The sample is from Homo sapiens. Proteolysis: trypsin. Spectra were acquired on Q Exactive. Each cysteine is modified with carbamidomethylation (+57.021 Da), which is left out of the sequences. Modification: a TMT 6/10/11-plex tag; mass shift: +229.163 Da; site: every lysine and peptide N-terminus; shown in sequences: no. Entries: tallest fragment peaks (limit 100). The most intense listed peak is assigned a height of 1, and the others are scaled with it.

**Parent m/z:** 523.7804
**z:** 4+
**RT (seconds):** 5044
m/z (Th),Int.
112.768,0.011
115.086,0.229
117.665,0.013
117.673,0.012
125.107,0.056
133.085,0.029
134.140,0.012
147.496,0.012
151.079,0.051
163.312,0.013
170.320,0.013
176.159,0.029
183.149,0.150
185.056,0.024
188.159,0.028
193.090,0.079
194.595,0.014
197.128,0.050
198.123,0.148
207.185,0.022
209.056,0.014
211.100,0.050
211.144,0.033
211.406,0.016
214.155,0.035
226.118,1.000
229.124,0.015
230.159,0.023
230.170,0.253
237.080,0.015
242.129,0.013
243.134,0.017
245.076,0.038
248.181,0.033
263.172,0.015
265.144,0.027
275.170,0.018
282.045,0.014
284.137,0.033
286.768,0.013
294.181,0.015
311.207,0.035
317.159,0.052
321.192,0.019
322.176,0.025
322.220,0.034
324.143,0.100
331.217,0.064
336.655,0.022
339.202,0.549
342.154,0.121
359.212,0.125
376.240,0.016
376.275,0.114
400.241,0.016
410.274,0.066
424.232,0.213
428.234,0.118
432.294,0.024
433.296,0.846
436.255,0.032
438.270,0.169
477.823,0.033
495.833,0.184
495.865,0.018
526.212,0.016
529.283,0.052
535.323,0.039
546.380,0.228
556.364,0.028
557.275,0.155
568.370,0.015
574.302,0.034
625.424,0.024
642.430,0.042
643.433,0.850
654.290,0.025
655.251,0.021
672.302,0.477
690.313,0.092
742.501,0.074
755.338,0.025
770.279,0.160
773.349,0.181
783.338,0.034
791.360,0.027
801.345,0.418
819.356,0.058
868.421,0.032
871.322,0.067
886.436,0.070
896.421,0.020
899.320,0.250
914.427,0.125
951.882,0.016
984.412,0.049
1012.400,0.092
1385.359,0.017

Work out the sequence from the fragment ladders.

Neutral mass 2091.092 Da (precursor m/z 523.7804, 4+).

y ladder, starting at 19.018 for water plus a proton, read from the C-terminus:
y1 376.275: +357.257 = K(+229.16)
y2 433.296: +57.021 = G
y3 546.380: +113.084 = L/I
y4 643.433: +97.053 = P
y5 742.501: +99.068 = V
Interval from the last y ion to the full peptide (MH+): 1349.60 = an open gap

Reading the b ions from the N-terminus, with a proton (1.007) as the start:
b1 359.212: +358.205 = E with the terminal +229.16
b2 526.212: +167.000 = S(+79.97)
b3 655.251: +129.039 = E
b4 770.279: +115.028 = D
b5 899.320: +129.041 = E
b6 1012.400: +113.080 = L/I

The complement of y 742.501 lies 338.21 from b 1012.400: an open gap

These steps get as far as ES(+79.97)EDEL(338.21 Da)VPLGK, leaving the gaps open. Leu and Ile weigh the same, so both are written L.

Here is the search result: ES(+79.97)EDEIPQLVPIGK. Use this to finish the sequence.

338.21: PQL, 338.195 by calculation
Peptide mass: 2091.091 Da (calculated).

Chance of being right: 99%
Peaks accounted for:
y1: 376.275
y2: 433.296
y3: 546.380
y4: 643.433
y4++: 322.220
y5: 742.501
b1: 359.212
b2: 526.212
b3: 655.251
b4: 770.279
b5: 899.320
b6: 1012.400
y4-H2O: 625.424
b2-H3PO4: 428.234
b3-H3PO4: 557.275
b4-H3PO4: 672.302
b5-H3PO4: 801.345
b6-H3PO4: 914.427
a1: 331.217
a5: 871.322
a6: 984.412
internal IP-CO: 183.149
internal VP: 197.128
internal PQ-CO: 198.123
internal IP: 211.144
internal PQ: 226.118
internal EI: 243.134
internal ED: 245.076
internal IPQ: 339.202
internal PQLV: 438.270
internal PQLVP: 535.323
cleaved tag: 230.170